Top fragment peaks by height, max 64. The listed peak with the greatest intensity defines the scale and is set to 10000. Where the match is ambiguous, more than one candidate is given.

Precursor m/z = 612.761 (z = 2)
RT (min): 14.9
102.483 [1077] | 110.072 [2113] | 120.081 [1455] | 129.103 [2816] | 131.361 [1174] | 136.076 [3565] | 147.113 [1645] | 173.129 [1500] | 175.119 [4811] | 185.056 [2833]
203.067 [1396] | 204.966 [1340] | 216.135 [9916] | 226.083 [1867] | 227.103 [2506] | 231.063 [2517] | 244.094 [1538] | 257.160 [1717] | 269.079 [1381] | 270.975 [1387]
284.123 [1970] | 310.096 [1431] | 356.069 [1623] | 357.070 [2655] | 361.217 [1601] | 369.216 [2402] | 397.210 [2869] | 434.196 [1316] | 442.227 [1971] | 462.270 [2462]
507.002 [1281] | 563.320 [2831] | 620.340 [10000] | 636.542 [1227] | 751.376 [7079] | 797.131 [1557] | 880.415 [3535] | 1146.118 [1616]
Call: DDNEMGTTSVR - 0.99
Explained intensity: 39%
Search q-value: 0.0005
Order not fixed by the main ion series: S9-V10
Peak annotations:
620.34	y6
751.38	y7
175.12	y1
880.42	y8
563.32	y5
231.06	b2
462.27	y4
257.16	y2-NH3
361.22	y3
203.07	a2

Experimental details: Peptides were produced with trypsin as the protease. The peptide ions were fragmented by HCD; the mass spectrometer was Q Exactive HF.